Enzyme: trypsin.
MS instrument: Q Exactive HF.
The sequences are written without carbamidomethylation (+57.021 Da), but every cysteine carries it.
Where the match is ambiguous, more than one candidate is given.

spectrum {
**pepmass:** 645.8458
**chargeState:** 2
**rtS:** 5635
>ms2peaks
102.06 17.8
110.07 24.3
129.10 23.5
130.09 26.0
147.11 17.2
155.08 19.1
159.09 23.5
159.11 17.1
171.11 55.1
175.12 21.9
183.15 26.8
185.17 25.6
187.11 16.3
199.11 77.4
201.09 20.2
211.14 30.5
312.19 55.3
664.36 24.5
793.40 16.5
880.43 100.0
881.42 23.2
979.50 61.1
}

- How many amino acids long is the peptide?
  11 amino acid residues.

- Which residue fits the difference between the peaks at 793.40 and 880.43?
  The step is 87.03; serine (S) has residue mass 87.03 and matches it.

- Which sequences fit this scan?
  TPLVSEVGFWR, 99%

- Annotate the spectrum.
  102.06: imm. E, 159.09: imm. W, 159.11: internal VS-CO, 171.11: a2, 175.12: y1, 183.15: internal PL-CO, 187.11: internal VS, 199.11: b2, 211.14: internal PL, 312.19: b3, 664.36: y5, 793.40: y6, 880.43: y7, 979.50: y8

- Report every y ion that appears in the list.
  y1, y5, y6, y7 and y8.

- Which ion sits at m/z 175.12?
  m/z 175.12 is identified as y1, representing the last residue (R), charge 1+.

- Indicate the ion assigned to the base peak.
  That's y7 at m/z 880.43, in other words the last 7 residues (SEVGFWR), charge 1+.